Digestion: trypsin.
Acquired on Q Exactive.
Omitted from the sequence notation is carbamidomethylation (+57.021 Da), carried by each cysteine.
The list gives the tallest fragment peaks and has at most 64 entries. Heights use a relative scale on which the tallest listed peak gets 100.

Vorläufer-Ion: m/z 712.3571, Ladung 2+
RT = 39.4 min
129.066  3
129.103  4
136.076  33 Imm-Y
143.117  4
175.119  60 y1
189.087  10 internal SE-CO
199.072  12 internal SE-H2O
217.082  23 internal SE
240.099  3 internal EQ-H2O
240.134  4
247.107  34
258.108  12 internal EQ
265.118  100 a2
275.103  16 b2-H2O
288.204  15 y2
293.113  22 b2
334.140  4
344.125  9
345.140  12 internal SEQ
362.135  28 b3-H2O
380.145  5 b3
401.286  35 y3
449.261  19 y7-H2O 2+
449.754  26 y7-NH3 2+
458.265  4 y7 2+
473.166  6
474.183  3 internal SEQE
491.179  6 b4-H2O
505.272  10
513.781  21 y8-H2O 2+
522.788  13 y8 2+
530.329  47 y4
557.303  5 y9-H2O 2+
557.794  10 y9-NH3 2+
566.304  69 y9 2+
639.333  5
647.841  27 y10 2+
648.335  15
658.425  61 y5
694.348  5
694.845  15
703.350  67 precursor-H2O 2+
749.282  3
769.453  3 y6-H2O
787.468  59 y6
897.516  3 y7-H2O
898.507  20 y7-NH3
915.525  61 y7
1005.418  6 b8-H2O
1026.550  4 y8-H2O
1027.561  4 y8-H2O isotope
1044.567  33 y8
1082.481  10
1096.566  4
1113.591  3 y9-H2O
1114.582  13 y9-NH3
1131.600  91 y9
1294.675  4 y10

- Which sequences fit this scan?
  1) EYSEQEKELIR	0.99